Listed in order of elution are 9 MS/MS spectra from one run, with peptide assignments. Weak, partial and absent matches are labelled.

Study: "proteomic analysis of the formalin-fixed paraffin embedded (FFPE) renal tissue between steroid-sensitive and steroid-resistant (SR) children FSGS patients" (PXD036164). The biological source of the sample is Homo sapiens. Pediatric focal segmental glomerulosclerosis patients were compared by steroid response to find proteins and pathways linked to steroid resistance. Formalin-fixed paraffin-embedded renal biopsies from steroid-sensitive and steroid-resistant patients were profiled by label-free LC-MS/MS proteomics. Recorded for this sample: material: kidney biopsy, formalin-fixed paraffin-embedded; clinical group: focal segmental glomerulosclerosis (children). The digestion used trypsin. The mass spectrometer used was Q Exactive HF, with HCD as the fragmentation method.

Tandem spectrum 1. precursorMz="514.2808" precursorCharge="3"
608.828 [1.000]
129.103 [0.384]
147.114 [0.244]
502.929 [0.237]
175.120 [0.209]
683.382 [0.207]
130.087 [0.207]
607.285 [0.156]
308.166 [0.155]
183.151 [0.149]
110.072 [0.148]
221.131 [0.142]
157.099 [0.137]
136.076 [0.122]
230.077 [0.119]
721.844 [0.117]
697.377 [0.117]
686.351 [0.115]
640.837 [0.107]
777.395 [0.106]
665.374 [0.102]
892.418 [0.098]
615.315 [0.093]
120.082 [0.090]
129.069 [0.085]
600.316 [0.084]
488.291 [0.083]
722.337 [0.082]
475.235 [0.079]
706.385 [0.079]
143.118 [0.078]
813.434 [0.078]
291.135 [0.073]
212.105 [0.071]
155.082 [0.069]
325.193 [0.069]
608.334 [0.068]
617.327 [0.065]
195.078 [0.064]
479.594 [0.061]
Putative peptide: QTIQYIH[Carbamidomethyl]PADAVK (unlikely, 35%) / EVWKRSGAWFFK (unlikely, 5%)
Annotated peaks (first sequence):
* 110.072 = imm(H)
* 129.103 = y1-H2O
* 130.087 = y1-NH3
* 136.076 = imm(Y)
* 147.114 = y1
* 212.105 = b2-H2O
* 325.193 = b3-H2O
* 777.395 = y7-NH3

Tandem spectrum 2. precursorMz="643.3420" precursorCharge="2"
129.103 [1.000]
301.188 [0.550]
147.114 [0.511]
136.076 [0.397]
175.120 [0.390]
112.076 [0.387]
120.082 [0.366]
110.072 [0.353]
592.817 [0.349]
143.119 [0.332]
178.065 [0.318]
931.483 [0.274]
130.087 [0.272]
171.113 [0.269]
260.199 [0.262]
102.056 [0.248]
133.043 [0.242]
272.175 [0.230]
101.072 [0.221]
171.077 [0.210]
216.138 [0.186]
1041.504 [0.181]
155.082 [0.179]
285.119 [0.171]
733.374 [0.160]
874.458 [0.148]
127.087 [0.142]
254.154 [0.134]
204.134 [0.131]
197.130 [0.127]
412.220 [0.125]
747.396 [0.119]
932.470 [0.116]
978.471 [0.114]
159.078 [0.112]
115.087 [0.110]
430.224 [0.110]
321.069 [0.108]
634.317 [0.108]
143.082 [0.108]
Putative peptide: TPK[Formyl]GPSSVEDIK (unlikely, 30%) / [Formyl]-TPKGPSSVEDIK (unlikely, 5%)
Annotated peaks (first sequence):
* 102.056 = imm(E)
* 129.103 = y1-H2O
* 130.087 = y1-NH3
* 147.114 = y1
* 171.113 = a2
* 260.199 = y2
* 412.220 = b4
* 592.817 = y11++
* 874.458 = y8
* 931.483 = y9

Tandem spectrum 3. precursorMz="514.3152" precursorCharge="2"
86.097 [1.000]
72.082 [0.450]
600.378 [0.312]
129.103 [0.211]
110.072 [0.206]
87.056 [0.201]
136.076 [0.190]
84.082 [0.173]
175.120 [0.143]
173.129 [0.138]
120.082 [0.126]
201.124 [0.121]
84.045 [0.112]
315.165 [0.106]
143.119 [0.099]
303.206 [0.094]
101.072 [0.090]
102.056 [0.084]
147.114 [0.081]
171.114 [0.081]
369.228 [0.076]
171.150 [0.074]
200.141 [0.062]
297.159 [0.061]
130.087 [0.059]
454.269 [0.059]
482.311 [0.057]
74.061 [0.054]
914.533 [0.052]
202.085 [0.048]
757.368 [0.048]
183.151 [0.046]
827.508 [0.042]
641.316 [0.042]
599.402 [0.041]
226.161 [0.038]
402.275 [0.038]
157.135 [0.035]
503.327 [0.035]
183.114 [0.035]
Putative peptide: ISNLPTVK[Formyl]K (probable, 90%)
Bond coverage: 8 of 8 | Order not fixed by the main ion series: none
Annotated peaks:
* 72.082 = imm(V)
* 74.061 = imm(T)
* 84.082 = imm(K-NH3)
* 86.097 = imm(L/I)
* 87.056 = imm(N)
* 129.103 = y1-H2O
* 130.087 = y1-NH3
* 147.114 = y1
* 173.129 = a2
* 183.114 = b2-H2O
* 201.124 = b2
* 202.085 = internal SN
* 297.159 = b3-H2O
* 303.206 = y2
* 315.165 = b3
* 402.275 = y3
* 454.269 = internal PTVK[Formyl]
* 503.327 = y4
* 600.378 = y5
* 827.508 = y7
* 914.533 = y8

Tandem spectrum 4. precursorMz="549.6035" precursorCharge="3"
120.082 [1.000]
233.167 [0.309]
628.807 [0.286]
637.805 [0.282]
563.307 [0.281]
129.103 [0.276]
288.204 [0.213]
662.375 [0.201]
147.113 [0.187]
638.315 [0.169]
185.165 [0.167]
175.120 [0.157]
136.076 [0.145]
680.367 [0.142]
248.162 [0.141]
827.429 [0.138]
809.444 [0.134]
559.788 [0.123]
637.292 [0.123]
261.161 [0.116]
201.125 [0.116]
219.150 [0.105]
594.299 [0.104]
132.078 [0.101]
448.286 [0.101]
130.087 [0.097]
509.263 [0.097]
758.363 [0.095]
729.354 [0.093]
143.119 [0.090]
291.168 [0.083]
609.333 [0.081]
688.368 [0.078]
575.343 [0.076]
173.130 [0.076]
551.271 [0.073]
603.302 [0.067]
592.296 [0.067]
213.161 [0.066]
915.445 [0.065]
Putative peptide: IFIN[Deamidated]NEWHDSVSGK (possible, 50%) / IFINN[Deamidated]EWHDSVSGK (possible, 45%)
Annotated peaks (first sequence):
* 120.082 = imm(F)
* 129.103 = y1-H2O
* 130.087 = y1-NH3
* 147.113 = y1
* 233.167 = a2
* 261.161 = b2
* 291.168 = y3
* 592.296 = y6
* 729.354 = y7
* 915.445 = y8

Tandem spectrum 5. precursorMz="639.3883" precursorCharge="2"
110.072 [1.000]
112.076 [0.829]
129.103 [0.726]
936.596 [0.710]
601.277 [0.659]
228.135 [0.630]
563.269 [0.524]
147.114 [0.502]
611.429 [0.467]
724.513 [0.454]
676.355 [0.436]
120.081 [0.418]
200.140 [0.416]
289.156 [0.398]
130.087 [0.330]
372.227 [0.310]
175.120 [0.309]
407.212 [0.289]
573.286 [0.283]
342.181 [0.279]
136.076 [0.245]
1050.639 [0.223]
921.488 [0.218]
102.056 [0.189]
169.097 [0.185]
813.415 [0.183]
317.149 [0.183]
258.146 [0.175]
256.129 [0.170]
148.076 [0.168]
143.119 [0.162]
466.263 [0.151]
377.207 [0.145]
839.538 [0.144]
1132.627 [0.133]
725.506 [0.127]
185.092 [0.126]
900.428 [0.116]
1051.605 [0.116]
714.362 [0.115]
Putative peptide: K[Formyl]ANPDLPILIR (probable, 85%)
Bond coverage: 6 of 10 | Order not fixed by the main ion series: K1-A2, P7-I10
Annotated peaks:
* 129.103 = a1
* 175.120 = y1
* 200.140 = a2
* 228.135 = b2
* 342.181 = b3
* 611.429 = y5
* 724.513 = y6
* 839.538 = y7
* 936.596 = y8
* 1050.639 = y9

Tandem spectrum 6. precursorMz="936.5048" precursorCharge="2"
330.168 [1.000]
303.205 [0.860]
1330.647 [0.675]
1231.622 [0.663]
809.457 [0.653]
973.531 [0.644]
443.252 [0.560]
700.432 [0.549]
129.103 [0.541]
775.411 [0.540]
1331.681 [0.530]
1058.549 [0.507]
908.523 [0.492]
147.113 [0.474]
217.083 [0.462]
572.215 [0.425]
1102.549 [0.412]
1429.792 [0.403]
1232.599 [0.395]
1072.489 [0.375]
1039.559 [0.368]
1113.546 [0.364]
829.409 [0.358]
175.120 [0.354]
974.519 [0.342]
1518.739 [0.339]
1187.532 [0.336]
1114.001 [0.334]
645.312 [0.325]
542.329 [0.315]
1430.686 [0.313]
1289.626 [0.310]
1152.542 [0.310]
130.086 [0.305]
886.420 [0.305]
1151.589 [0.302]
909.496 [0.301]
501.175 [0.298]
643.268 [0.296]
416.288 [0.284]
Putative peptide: SELIVVEEGSEPSE[Methyl]LIK (likely, 80%)
Annotated peaks:
* 129.103 = y1-H2O
* 130.086 = y1-NH3
* 147.113 = y1
* 217.083 = b2
* 330.168 = b3
* 443.252 = b4
* 542.329 = b5
* 700.432 = y6
* 973.531 = y9
* 1102.549 = y10
* 1231.622 = y11
* 1330.647 = y12

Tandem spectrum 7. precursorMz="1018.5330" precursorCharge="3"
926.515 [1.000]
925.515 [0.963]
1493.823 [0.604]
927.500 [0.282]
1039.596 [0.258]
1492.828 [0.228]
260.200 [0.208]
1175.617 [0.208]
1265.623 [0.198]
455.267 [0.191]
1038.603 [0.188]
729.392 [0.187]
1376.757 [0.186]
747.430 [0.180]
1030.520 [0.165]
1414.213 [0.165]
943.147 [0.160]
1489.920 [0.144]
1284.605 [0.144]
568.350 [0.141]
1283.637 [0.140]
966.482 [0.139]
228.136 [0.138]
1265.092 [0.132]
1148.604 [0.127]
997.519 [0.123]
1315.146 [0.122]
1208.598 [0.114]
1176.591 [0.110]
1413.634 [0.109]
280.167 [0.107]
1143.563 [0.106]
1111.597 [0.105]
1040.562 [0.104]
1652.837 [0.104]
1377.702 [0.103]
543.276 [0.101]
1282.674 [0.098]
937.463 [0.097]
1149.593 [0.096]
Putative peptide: NIPTVNENLENYYLEVNQLEK[Methyl]FDIK (unlikely, 20%) / NIPTVNENLENYYLE[Methyl]VNQLEKFDIK (unlikely, 5%) / NIPTVNENLENYYLEVNQLE[Methyl]KFDIK (unlikely, 5%) / NIPTVNENLENYYLEVNQLEKFD[Methyl]IK (unlikely, 5%)
Annotated peaks (first sequence):
* 228.136 = b2
* 260.200 = y2
* 1376.757 = y11

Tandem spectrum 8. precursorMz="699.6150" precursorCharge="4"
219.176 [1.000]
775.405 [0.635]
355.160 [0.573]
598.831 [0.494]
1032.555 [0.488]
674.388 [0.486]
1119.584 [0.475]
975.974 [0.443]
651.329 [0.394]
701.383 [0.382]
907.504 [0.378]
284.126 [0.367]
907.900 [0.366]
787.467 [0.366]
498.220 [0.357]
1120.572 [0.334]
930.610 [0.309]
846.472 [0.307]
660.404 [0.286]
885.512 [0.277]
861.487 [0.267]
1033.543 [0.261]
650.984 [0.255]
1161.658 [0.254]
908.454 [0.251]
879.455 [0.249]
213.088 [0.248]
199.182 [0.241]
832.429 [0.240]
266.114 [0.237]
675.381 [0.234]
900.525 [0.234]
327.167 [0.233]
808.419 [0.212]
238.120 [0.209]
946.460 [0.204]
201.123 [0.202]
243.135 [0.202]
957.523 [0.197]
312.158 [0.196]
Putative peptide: ETAAVIFLH[Carbamidomethyl]GLGDTGHSWADALSTIR (unlikely, 20%) / ETAAVIFLHGLGDTGH[Carbamidomethyl]SWADALSTIR (unlikely, 15%)
Annotated peaks (first sequence):
* 213.088 = b2-H2O
* 284.126 = b3-H2O
* 355.160 = b4-H2O
* 650.984 = y18+++
* 660.404 = y6
* 775.405 = y21+++
* 808.419 = y22+++
* 846.472 = y8
* 975.974 = y18++
* 1032.555 = y9
* 1119.584 = y10

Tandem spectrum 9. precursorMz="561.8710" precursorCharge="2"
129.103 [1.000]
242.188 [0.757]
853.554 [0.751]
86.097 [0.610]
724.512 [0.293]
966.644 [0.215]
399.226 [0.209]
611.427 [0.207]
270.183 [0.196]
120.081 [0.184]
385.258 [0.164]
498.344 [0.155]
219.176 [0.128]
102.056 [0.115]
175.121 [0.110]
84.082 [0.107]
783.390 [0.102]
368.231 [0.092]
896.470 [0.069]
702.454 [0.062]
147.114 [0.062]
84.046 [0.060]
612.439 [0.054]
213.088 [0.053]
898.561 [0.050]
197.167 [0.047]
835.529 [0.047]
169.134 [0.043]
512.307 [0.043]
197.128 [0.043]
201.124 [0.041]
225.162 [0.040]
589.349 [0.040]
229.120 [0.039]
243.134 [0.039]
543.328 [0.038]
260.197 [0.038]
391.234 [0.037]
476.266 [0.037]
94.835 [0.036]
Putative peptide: [Carbamidomethyl]-VLELLLPIR (probable, 85%)
Bond coverage: 8 of 8 | Order not fixed by the main ion series: none
Annotated peaks:
* 84.046 = imm(E-H2O)
* 86.097 = imm(L/I)
* 102.056 = imm(E)
* 129.103 = a1
* 175.121 = y1
* 242.188 = a2
* 243.134 = internal LE
* 270.183 = b2
* 368.231 = y3-NH3
* 385.258 = y3
* 399.226 = b3
* 498.344 = y4
* 512.307 = b4
* 611.427 = y5
* 724.512 = y6
* 835.529 = b7
* 853.554 = y7
* 966.644 = y8